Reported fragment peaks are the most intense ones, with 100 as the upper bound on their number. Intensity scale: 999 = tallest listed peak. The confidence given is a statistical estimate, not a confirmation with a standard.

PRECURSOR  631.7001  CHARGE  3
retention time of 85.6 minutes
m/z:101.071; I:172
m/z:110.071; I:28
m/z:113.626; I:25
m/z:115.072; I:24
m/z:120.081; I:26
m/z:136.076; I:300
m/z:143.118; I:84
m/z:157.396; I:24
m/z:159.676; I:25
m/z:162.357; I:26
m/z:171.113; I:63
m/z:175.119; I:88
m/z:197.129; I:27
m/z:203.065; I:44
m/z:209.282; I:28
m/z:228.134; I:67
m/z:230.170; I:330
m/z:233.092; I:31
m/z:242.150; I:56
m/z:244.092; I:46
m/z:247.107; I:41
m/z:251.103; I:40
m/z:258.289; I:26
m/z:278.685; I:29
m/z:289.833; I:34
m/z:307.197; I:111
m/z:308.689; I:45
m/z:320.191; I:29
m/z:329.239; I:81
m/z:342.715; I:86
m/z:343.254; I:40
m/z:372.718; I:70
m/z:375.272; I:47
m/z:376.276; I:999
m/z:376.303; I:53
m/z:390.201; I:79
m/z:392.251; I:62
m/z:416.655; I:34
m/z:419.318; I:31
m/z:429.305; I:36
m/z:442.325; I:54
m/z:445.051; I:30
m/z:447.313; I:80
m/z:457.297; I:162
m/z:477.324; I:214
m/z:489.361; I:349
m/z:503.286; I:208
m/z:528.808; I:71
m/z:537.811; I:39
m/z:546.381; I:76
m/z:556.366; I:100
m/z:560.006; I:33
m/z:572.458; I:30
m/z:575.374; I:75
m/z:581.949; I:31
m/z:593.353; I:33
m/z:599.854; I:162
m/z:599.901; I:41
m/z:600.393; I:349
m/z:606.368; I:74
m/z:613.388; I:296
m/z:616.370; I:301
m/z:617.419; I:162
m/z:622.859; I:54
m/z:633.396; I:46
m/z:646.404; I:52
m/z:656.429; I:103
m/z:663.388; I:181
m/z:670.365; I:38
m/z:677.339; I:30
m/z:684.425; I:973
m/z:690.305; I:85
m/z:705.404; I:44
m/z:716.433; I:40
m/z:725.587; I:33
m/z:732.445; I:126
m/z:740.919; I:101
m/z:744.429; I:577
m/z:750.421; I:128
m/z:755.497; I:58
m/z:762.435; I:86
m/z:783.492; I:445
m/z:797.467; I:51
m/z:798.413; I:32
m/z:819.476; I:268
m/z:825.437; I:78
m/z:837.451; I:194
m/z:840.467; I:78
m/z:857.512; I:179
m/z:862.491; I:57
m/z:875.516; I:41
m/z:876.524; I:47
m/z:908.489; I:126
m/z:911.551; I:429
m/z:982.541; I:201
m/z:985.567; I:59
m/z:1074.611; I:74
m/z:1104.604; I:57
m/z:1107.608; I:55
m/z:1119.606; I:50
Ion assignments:
376.276,y1 +K[TMT6plex]
489.361,y2 +I
617.419,y3 +Q
732.445,y4 +D
819.476,y5 +S
982.541,y6 +Y
329.239,b1 +[TMT6plex]-V
457.297,b2 +Q
556.366,b3 +V
613.388,b4 +G
684.425,b5 +A
783.492,b6 +V
911.551,b7 +Q
1074.611,b8 +Y
600.393,y3-NH3
429.305,a2
656.429,a5
755.497,a6
143.118,int. AV-CO
171.113,int. AV
203.065,int. SD
228.134,int. QV
233.092,int. YS-H2O
242.150,int. QI
244.092,int. DQ
251.103,int. YS
101.071,imm(Q)
136.076,imm(Y)
230.170,intact tag
Possible peptides:
1. [TMT6plex]-VQVGAVQYSDQIK[TMT6plex], probability 0.99
Modified residues: a TMT 6/10/11-plex tag on the N-terminus and a TMT 6/10/11-plex tag on K13; Chemical formula: C79[13C]8H143N19[15N]2O25; Precursor error: +0.6 ppm; Matched intensity: 55%; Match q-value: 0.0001; Protein match: VWFA domain-containing protein (COL6A6, A0ABI7ZNB0); Location: 475-487; Order not shown by the fragments: none
Likely interfering peptide: [TMT6plex]-C[Carbamidomethyl]LLQIQASSGETK[TMT6plex] (3+, m/z 631.69): y2 477.324, b2 503.286, y3 606.368, b3 616.370, y4 663.388, b4 744.429, y5 750.421, y6 837.451, b5 857.512, y7 908.489, b6 985.567

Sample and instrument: Biological source: Felis catus. Enzyme: trypsin. Spectrometer: Orbitrap Fusion Lumos.